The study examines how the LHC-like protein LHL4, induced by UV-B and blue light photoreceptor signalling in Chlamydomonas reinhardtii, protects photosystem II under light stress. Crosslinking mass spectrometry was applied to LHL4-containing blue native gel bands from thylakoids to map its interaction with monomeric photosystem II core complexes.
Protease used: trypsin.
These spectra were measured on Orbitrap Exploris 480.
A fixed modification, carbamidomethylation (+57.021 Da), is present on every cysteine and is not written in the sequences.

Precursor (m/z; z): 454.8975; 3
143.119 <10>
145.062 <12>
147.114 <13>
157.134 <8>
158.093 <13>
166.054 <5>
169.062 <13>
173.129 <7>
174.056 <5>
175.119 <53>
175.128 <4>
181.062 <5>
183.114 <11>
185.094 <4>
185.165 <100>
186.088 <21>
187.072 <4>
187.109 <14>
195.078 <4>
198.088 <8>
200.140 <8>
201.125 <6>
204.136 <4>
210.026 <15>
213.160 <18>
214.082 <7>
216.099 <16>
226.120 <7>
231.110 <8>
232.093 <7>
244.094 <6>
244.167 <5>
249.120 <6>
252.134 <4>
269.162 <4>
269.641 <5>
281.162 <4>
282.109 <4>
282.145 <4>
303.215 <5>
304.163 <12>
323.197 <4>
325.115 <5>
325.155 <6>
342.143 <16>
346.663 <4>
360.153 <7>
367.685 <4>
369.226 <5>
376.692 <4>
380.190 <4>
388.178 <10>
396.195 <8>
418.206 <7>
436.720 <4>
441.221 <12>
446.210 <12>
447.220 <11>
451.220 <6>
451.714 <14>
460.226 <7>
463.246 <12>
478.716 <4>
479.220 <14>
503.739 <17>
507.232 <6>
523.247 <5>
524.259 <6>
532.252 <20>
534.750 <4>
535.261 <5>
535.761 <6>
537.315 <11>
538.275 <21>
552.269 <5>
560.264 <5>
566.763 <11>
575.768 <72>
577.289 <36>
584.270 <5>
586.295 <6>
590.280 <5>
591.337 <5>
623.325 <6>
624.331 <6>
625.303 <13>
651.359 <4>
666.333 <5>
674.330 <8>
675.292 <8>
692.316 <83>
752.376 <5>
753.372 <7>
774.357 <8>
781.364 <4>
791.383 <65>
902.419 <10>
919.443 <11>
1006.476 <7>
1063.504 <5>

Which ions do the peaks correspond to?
{"145.06": "int SG", "158.09": "y1-NH3", "175.12": "y1", "185.17": "a2", "187.11": "int VS", "198.09": "int SQ-H2O", "213.16": "b2", "214.08": "int SGS-H2O", "216.10": "int SQ", "232.09": "int SGS", "303.22": "y2", "346.66": "y5 2+", "360.15": "int SGSQ", "396.20": "y6 2+", "451.22": "y7-H2O 2+", "451.71": "y7-NH3 2+", "460.23": "y7 2+", "463.25": "y3", "503.74": "y8 2+", "523.25": "y9-H2O 2+", "532.25": "y9 2+", "560.26": "y4-NH3", "566.76": "y10-H2O 2+", "575.77": "y10 2+", "577.29": "y4", "625.30": "y11 2+", "675.29": "y5-NH3", "692.32": "y5", "774.36": "y6-NH3", "791.38": "y6", "902.42": "y7-NH3", "919.44": "y7", "1006.48": "y8", "1063.50": "y9"}

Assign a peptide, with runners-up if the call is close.
LVSGSQVDNCKR - 99%

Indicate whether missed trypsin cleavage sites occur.
Missed sites: 1, after K11.

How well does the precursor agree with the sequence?
The expected m/z is 454.8980, making the error -1.1 ppm.

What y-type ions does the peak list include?
y1, y2, y3, y4, y5, y6, y7, y8, y9, y10 and y11.

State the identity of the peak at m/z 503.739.
m/z 503.739 is identified as y8 2+, representing the last 8 residues (SQVDNCKR), charge 2+.